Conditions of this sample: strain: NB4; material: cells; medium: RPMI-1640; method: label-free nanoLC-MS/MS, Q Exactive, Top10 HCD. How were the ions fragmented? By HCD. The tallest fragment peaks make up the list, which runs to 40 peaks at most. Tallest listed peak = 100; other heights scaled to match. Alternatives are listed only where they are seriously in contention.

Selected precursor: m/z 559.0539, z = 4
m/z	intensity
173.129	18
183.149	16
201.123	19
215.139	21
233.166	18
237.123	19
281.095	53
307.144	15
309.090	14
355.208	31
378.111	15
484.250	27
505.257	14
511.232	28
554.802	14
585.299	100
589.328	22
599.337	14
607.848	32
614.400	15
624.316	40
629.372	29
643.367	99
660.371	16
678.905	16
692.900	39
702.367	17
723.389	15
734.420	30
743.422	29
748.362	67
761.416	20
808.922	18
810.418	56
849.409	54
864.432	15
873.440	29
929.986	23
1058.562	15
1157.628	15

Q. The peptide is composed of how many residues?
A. Residue count: 19.

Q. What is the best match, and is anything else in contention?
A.
  KVFLENVIRDAVTYTEHAK (0.99)

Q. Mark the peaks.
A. y2-NH3 (201.123), y3 (355.208), y4 (484.250), precursor-NH3 4+ (554.802), y5 (585.299), b10-NH3 2+ (599.337), b10 2+ (607.848), b11 2+ (643.367), b12 2+ (692.900), y12 2+ (702.367), b13-H2O 2+ (734.420), b13 2+ (743.422), y6 (748.362), y14 2+ (808.922), y7 (849.409), y15-H2O 2+ (864.432), y15 2+ (873.440), y16 2+ (929.986)

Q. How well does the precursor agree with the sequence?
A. theoretical_mz=559.0548; error=-1.7 ppm.

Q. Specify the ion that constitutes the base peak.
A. Peak at m/z 585.299, assigned y5: the last 5 residues (TEHAK), charge 1+.

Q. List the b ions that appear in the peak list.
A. b10, b11, b12 and b13.